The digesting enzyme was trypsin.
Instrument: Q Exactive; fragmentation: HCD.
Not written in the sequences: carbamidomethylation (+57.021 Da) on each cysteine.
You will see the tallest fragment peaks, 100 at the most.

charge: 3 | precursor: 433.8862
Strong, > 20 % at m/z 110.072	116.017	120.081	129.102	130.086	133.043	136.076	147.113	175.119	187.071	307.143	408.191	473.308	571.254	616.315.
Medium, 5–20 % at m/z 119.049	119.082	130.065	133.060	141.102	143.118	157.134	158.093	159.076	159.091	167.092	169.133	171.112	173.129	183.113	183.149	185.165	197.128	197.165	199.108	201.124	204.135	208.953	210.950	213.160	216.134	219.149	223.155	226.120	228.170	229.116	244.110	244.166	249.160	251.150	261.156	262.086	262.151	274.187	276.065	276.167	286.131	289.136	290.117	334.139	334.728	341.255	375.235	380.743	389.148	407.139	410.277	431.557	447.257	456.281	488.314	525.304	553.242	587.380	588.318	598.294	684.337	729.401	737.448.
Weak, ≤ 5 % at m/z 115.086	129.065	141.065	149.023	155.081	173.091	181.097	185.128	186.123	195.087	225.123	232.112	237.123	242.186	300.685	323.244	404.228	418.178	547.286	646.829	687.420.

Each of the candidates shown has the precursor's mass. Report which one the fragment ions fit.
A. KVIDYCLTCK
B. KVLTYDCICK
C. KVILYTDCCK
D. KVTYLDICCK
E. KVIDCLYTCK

E, namely KVIDCLYTCK. How many b and y ions match? 6 for A, 4 for B, 4 for C, 3 for D and 11 for E.

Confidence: 99%
Assignments:
y1 147.113
y2 307.143
y3 408.191
y4 571.254
y4²⁺ 286.131
y5 684.337
b2 228.170
b3 341.255
b4 456.281
b5 616.315
b6 729.401
y1-H2O 129.102
y1-NH3 130.086
y2-NH3 290.117
y4-H2O 553.242
b3-H2O 323.244
a5 588.318
int(IDC) 389.148
imm. C(cam) 133.043
imm. Y 136.076